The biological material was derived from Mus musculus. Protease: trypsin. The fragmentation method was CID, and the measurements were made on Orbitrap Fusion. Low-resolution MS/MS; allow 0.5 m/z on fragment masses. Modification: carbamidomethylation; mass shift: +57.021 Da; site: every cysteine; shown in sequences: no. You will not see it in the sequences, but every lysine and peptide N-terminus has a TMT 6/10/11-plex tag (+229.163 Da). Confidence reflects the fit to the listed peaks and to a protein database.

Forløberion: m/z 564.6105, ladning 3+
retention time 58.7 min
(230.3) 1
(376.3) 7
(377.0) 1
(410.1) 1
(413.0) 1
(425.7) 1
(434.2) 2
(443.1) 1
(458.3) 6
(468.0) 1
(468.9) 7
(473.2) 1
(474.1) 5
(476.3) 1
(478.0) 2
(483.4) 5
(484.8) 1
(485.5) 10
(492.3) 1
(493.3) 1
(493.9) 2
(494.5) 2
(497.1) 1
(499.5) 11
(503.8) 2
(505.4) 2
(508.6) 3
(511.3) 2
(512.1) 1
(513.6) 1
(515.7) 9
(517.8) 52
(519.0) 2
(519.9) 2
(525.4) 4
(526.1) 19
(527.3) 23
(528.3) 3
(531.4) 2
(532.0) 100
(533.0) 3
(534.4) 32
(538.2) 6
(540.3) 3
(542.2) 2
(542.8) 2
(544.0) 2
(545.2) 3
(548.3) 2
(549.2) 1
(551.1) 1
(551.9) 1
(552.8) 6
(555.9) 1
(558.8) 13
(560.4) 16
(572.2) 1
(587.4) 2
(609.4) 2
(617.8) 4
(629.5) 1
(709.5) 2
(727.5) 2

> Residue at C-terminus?
The residue is lysine (K).

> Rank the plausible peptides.
1. LDS(+79.97)PSRS(+79.97)PSK, probable
2. LDSPS(+79.97)RS(+79.97)PSK, outside chance

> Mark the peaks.
376.3: y1 | 458.3: b2 | 483.4: b6++ | 485.5: y7-H3PO4++ or y6++ | 517.8: b7-H3PO4++ | 527.3: b3-H3PO4 | 528.3: b3-H3PO4 iso1 | 532.0: prec-H3PO4+++ | 534.4: y7++ | 558.8: prec-H2O+++ | 560.4: y3 | 617.8: y8++